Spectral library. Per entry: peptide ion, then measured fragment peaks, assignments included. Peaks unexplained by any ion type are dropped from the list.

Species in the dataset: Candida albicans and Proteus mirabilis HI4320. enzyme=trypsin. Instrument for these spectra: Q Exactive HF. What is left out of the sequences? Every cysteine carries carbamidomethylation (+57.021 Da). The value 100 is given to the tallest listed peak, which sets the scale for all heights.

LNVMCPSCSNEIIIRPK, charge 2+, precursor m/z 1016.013
228.1348 ... 100 <b2>
1413.7540 ... 51 <y12>
327.2022 ... 49 <b3>
1573.7644 ... 16 <y13>
626.4314 ... 10 <y5>
211.1085 ... 9 <b2-NH3>
1069.6310 ... 8 <y9>
1316.7156 ... 8 <y11>
513.3510 ... 7 <y4>
214.1187 ... 7 <NV internal>
400.2680 ... 7 <y3>
292.0790 ... 7 <MC internal>
200.1406 ... 6 <a2>
Confidence: high, 99%

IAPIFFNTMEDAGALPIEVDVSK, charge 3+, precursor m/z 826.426
886.4865 ... 100 <y8>
554.2798 ... 74 <PIEVD internal>
340.1866 ... 58 <PIE internal>
676.3498 ... 51 <y6>
120.0806 ... 37 <imm F>
547.3080 ... 33 <y5>
234.1439 ... 32 <y2>
448.2346 ... 31 <y4>
358.2087 ... 28 <PIF internal>
147.1125 ... 24 <y1>
333.2116 ... 23 <y3>
439.2541 ... 21 <PIEV internal>
185.1269 ... 20 <b2>
282.1800 ... 17 <b3>
542.3315 ... 16 <b5>
689.4058 ... 16 <b6>
344.1427 ... 16 <EVD internal>
244.0904 ... 15 <DAG internal>
157.1331 ... 14 <a2>
313.1843 ... 12 <AGAL internal>
Confidence: high, 99%

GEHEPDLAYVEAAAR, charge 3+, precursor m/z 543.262
136.0756 ... 100 <imm Y>
517.2720 ... 45 <y5>
175.1188 ... 36 <y1>
388.2305 ... 26 <y4>
616.3423 ... 24 <y6>
453.1731 ... 20 <b4>
324.1285 ... 12 <b3>
849.3619 ... 12 <b8>
779.4078 ... 10 <y7>
158.0926 ... 10 <y1-NH3>
499.2640 ... 8 <y5-H2O>
300.1626 ... 7 <y3-NH3>
246.1559 ... 7 <y2>
665.2533 ... 6 <b6>
778.3246 ... 5 <b7>
272.1253 ... 5 <EAA internal>
Confidence: high, 99%

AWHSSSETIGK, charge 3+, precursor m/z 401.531
204.1340 ... 100 <y2>
129.1022 ... 75 <y1-H2O>
130.0863 ... 36 <y1-NH3>
147.1125 ... 35 <y1>
186.1230 ... 24 <y2-H2O>
317.2179 ... 24 <y3>
395.1817 ... 21 <b3>
418.2686 ... 19 <y4>
159.0919 ... 15 <imm W>
187.1074 ... 10 <y2-NH3>
482.2146 ... 6 <b4>
529.2951 ... 6 <y5-H2O>
377.1710 ... 5 <b3-H2O>
638.2626 ... 5 <b6-H2O>
Confidence: high, 99%

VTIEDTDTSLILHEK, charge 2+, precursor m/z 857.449
413.2138 ... 100 <y3>
187.1434 ... 76 <TI-CO internal>
526.2977 ... 70 <y4>
201.1228 ... 56 <b2>
215.1386 ... 51 <TI internal>
173.1279 ... 48 <a2>
296.1971 ... 44 <b3-H2O>
183.1118 ... 43 <b2-H2O>
267.1081 ... 40 <HE internal>
258.1445 ... 26 <y2-H2O>
251.1497 ... 26 <LH internal>
1271.6344 ... 25 <y11>
639.3882 ... 25 <y5>
940.5438 ... 24 <y8>
243.1331 ... 22 <IE internal>
276.1549 ... 21 <y2>
1400.6785 ... 18 <y12>
839.4927 ... 16 <y7>
380.1910 ... 14 <LHE internal>
129.1019 ... 14 <y1-H2O>
217.0814 ... 14 <DT internal>
1055.5708 ... 13 <y9>
395.2020 ... 12 <y3-H2O>
1382.6627 ... 10 <y12-H2O>
752.4642 ... 10 <y6>
245.0752 ... 10 <ED internal>
358.1593 ... 10 <IED internal>
197.1276 ... 9 <TI-H2O internal>
875.3998 ... 9 <b8>
227.0649 ... 9 <ED-H2O internal>
239.1129 ... 9 <HE-CO internal>
147.1123 ... 9 <y1>
364.2354 ... 9 <ILH internal>
314.2057 ... 8 <b3>
130.0860 ... 7 <y1-NH3>
459.2106 ... 7 <TIED internal>
344.1816 ... 6 <TIE internal>
Confidence: high, 99%